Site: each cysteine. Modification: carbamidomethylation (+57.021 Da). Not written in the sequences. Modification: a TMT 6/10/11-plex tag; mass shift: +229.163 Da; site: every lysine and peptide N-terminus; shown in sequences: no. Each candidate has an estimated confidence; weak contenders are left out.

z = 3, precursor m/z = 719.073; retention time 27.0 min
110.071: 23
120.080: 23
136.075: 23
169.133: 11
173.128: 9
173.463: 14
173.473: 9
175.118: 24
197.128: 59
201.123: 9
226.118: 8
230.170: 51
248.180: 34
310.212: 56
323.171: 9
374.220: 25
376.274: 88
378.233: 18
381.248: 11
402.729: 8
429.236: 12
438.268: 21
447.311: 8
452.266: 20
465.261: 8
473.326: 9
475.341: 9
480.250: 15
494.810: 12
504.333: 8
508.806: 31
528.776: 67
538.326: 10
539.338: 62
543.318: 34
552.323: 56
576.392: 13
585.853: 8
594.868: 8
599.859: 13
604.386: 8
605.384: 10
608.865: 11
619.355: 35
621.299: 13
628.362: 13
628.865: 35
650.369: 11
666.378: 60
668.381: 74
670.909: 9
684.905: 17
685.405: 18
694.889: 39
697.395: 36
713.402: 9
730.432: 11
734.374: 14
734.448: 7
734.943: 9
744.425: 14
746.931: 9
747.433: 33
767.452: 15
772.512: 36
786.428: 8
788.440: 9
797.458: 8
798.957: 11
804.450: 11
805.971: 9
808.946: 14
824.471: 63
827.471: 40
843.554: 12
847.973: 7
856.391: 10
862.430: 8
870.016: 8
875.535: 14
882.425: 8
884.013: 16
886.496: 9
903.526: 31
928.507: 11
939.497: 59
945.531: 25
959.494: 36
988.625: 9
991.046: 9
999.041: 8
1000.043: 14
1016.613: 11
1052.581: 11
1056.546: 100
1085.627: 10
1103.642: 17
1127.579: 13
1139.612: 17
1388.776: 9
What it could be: {"RVFDGVISIDGVEYK": 0.99}
Chemical formula: C93[13C]8H161N21[15N]2O28 | Bond coverage: 11 of 14 | Protein match: 2-isopropylmalate synthase (CTHT_0012270, G0S142) | Order taken from the database: R1-D4
Identified fragments: 120.080 = Imm-F | 136.075 = Imm-Y | 173.128 = internal IS-CO | 201.123 = internal IS | 230.170 = cleaved tag | 374.220 = b4²⁺ | 376.274 = y1 | 402.729 = b5²⁺ | 429.236 = internal ISID | 452.266 = b6²⁺ | 508.806 = b7²⁺ | 539.338 = y2 | 543.318 = b8-H2O²⁺ | 552.323 = b8²⁺ | 599.859 = b9-H2O²⁺ | 608.865 = b9²⁺ | 650.369 = y3-H2O | 666.378 = b10²⁺ | 668.381 = y3 | 694.889 = b11²⁺ | 713.402 = precursor-NH3³⁺ | 744.425 = b12²⁺ | 747.433 = b4 | 767.452 = y4 | 804.450 = b5 | 808.946 = b13²⁺ | 824.471 = y5 | 886.496 = b6-NH3 | 903.526 = b6 | 939.497 = y6 | 1016.613 = b7 | 1052.581 = y7 | 1085.627 = b8-H2O | 1103.642 = b8 | 1139.612 = y8 | 1388.776 = b11

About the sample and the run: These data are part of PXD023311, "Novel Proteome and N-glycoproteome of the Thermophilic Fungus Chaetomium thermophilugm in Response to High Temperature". Sampled organism(s): Thermochaetoides thermophila. Experimental condition: strain: CGMCC 3.17990; material: mycelium; medium: CCM medium; time: 3 days growth; temperature: 30, 50 and 55 °C mixed in one TMT set; fraction: 8. Enzymatic digestion was performed using trypsin. Instrument = Q Exactive Plus; fragmentation = HCD.